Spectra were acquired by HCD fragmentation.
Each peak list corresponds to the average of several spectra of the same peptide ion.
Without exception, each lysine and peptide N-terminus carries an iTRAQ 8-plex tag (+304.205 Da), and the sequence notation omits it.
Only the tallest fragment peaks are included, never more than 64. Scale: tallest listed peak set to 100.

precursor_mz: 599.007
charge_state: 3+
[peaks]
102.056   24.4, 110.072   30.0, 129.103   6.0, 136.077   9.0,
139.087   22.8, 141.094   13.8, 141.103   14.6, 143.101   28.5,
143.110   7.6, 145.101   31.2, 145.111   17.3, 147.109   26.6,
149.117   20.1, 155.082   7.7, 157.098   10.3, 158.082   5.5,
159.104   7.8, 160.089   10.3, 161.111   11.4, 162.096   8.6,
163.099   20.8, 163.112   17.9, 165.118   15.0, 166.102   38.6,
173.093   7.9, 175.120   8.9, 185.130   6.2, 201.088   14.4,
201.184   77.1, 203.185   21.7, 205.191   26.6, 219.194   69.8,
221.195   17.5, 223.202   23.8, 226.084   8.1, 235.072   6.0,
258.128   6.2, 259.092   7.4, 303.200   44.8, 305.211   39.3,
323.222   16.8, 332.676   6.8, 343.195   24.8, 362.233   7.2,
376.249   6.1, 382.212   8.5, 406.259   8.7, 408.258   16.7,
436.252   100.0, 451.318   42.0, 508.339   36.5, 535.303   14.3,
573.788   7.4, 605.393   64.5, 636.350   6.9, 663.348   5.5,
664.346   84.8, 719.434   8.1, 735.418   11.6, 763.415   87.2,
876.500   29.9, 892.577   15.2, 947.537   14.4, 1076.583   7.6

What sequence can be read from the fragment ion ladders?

Given a precursor m/z of 599.007 and a charge of 3+, the neutral mass equals 1793.999 Da.

The y ladder begins at 19.018 (water plus a proton) and is read from the C-terminus:
y1 451.318: +432.300 = K(+304.21)
y2 508.339: +57.021 = G
y3 605.393: +97.054 = P
y4 719.434: +114.041 = N
Subtracting the last y ion from MH+: 1075.57 = a gap of unknown composition

The b series goes from the N-terminus, and its starting value is a proton (1.007):
b1 406.259: +405.252 = T with the terminal +304.21
b2 535.303: +129.044 = E
b3 664.346: +129.043 = E
b4 763.415: +99.069 = V
b5 876.500: +113.085 = L/I
b6 947.537: +71.037 = A
b7 1076.583: +129.046 = E

Sequence matched: TEEVIAENPGK (theoretical mass 1793.998 Da). The steps do not tell L from I, so the letters chosen there are not shown by the ladders.

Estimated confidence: 99%
Peak annotations: y1 451.32, y2 508.34, y3 605.39, y3^2+ 303.20, y4 719.43, b1 406.26, b2 535.30, b3 664.35, b4 763.42, b5 876.50, b6 947.54, b7 1076.58, a3 636.35, a4 735.42, immonium E 102.06, tag ion 305.21